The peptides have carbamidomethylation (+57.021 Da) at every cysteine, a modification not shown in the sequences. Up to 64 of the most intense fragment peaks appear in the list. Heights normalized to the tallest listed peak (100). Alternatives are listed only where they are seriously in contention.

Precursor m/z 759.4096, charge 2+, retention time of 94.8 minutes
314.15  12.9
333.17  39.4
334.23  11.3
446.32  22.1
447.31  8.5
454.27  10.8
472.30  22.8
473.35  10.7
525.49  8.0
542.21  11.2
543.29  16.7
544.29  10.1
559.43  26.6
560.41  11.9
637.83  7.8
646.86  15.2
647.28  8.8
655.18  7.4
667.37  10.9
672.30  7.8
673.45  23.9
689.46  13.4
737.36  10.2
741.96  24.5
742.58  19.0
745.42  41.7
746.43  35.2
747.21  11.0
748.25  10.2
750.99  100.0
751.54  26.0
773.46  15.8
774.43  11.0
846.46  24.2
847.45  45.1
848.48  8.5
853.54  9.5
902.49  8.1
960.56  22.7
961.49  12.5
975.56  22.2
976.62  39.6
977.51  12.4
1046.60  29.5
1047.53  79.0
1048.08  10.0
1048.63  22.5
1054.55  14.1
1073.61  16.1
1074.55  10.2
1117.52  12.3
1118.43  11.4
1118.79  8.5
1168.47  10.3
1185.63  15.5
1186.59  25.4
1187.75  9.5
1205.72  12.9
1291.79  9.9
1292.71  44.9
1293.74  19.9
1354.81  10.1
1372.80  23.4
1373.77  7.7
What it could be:
#1 LLSSAAETGELLWK, 99%
Modifications: none
Calculated monoisotopic mass: 1516.8137 Da
Precursor error: -6.0 ppm
Explained intensity: 32%
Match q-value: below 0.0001
Protein's organism: Prymnesium parvum
Neutral mass: 1516.805 Da
Residues whose order the peaks leave open: G9-E10, W13-K14
Fragment annotation:
333.17 → y2+
446.32 → y3+
559.43 → y4+
745.42 → y6+
846.46 → y7+
975.56 → y8+
1046.60 → y9+
1117.52 → y10+
1291.79 → y12+
314.15 → b3+
472.30 → b5+
543.29 → b6+
672.30 → b7+
773.46 → b8+
1185.63 → b12+
1186.59 → y11-H2O+
454.27 → b5-H2O+
1054.55 → b11-H2O+
447.31 → y3+ 13C
560.41 → y4+ 13C
1187.75 → y11-H2O+ 13C

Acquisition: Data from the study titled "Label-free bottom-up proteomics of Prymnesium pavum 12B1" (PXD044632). The sample analysed here came from Prymnesium parvum. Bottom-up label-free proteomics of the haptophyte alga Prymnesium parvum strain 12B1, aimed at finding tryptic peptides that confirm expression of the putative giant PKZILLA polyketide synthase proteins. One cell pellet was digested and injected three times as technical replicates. Recorded for this sample: strain: 12B1; material: lyophilized cell pellet; extract: tryptic peptides (urea/SDS lysate). Proteins were cut into peptides with trypsin. Fragmentation by CID; spectra measured on Orbitrap Fusion. Fragments were measured at unit resolution, so match them within 0.5 m/z.